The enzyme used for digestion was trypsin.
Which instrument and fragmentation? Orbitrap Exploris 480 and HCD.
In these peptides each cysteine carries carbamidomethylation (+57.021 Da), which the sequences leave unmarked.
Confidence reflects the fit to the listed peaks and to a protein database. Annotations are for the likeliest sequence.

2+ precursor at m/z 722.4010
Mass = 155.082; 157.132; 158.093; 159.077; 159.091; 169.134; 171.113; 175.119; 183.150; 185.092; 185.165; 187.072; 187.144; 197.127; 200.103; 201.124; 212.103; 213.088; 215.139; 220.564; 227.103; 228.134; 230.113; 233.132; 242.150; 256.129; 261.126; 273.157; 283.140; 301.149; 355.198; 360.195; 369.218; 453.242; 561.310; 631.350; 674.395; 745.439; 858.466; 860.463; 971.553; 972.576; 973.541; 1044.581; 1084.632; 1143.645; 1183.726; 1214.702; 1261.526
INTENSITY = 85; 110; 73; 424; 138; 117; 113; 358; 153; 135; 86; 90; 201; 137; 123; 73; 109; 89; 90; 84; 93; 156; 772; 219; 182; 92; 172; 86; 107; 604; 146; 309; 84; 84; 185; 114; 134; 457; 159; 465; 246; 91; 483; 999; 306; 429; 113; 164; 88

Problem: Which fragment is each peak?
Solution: 175.119: y1 +R, 561.310: y4 +SLW, 674.395: y5 +L, 745.439: y6 +A, 860.463: y7 +D, 973.541: y8 +L, 1044.581: y9 +A, 1143.645: y10 +V, 1214.702: y11 +A, 159.077: b2 +TG, 230.113: b3 +A, 301.149: b4 +A, 158.093: y1-NH3, 212.103: b3-H2O, 283.140: b4-H2O, 453.242: b6-H2O, 273.157: a4, 171.113: int(AV), 187.072: int(DA), 200.103: int(GAA), 201.124: int(LS), 242.150: int(AAV), 159.091: immonium W

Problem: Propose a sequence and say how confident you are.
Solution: TGAAVALDALSLWR, near certain, 99%
Likely interfering peptide: M[Oxidation]LVLLNIDEVIR [z=2] - 261.126: b2, 360.195: b3, 858.466: y7, 971.553: y8, 1084.632: y9